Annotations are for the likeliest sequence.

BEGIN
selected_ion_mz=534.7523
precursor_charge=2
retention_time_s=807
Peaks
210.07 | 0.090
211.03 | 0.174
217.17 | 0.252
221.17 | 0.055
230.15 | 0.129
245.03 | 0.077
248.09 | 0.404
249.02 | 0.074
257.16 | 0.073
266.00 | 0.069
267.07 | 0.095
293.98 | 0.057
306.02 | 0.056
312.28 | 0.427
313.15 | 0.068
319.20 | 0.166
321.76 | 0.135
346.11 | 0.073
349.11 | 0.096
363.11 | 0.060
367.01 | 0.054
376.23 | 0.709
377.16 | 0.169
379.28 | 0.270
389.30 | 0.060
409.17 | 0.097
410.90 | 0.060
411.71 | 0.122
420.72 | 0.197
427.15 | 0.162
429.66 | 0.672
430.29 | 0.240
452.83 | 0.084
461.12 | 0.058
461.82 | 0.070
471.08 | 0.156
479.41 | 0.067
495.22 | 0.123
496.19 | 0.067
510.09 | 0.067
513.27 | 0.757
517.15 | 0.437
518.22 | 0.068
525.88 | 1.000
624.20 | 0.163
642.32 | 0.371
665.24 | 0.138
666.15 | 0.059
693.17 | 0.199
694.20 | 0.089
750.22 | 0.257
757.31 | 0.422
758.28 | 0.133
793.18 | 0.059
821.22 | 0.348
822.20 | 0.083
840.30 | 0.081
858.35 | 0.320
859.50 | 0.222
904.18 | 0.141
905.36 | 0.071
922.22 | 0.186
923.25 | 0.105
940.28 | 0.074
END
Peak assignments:
y2	248.09
y3	319.20
y4	376.23
y5	513.27
y5(2+)	257.16
y6	642.32
y6(2+)	321.76
y7	757.31
y7(2+)	379.28
y8	858.35
y8(2+)	429.66
y9(2+)	479.41
b2	211.03
b3	312.28
b4	427.15
b6	693.17
b7	750.22
b8	821.22
b9	922.22
y2-H2O	230.15
y5-H2O	495.22
y8-H2O	840.30
b3-H2O	293.98
b4-H2O	409.17
a6	665.24
p-H2O(2+)	525.88
y4 M+1	377.16
b6 M+1	694.20
y7 M+1	758.28
b8 M+1	822.20
y8 M+1	859.50
b9 M+1	923.25
Possible identities: {"[Gln->pyro-Glu]-QVTDEHGATK": "high"}
Molecular formula: C44H69N13O18
Theoretical neutral mass: 1067.4884 Da
Mass error: +1.6 ppm
Share of listed intensity explained: 72%
Bonds covered: 9 of 9
Protein: Copper-binding protein CutI (cutI, P94431)
Location: 157-166
Taxon: Bacillus subtilis

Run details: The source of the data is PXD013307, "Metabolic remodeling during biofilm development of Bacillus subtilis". The sample comes from Bacillus subtilis subsp. subtilis NCIB 3610 = ATCC 6051 = DSM 10. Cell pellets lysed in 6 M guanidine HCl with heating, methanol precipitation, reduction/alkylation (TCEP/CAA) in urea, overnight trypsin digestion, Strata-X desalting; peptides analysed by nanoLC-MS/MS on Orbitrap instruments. Recorded for this sample: strain: NCIB 3610; material: pellicle biofilm cells; time: 32 h. Enzyme used for proteolysis: trypsin. Fragmentation was carried out by HCD. Fragment masses are of low resolution, good to about 0.5 m/z.